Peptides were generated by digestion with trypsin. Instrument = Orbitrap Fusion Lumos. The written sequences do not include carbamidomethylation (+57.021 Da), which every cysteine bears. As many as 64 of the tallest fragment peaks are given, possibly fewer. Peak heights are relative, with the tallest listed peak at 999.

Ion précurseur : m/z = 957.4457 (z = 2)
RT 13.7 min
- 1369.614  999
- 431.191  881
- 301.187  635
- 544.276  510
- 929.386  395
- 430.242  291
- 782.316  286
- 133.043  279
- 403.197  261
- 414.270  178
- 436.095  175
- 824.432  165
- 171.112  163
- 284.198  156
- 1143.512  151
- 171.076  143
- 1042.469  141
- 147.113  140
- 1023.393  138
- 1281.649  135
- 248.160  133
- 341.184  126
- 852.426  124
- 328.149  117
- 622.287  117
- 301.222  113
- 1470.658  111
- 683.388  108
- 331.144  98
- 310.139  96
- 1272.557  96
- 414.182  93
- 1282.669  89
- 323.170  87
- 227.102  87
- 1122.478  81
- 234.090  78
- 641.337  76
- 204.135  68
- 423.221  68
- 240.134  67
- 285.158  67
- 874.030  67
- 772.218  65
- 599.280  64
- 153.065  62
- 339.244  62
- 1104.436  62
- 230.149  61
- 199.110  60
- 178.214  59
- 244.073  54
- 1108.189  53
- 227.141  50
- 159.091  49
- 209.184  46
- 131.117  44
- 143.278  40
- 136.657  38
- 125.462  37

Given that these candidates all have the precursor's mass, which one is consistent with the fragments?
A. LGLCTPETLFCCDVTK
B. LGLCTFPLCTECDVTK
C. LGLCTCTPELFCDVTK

Answer: A (LGLCTPETLFCCDVTK). Compare the matched b and y ions: 12 for A, 7 for B and 7 for C.

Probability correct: 0.99
Explained peaks:
- 1369.61: y11
- 929.39: y7
- 782.32: y6
- 133.04: C(cam) immonium
- 436.10: int. CCD
- 171.11: b2
- 284.20: b3
- 1143.51: y9
- 1042.47: y8
- 147.11: y1
- 248.16: y2
- 328.15: int. TPE
- 622.29: y5
- 1470.66: y12
- 331.14: int. GLC
- 310.14: int. TPE-H2O
- 1272.56: y10
- 230.15: y2-H2O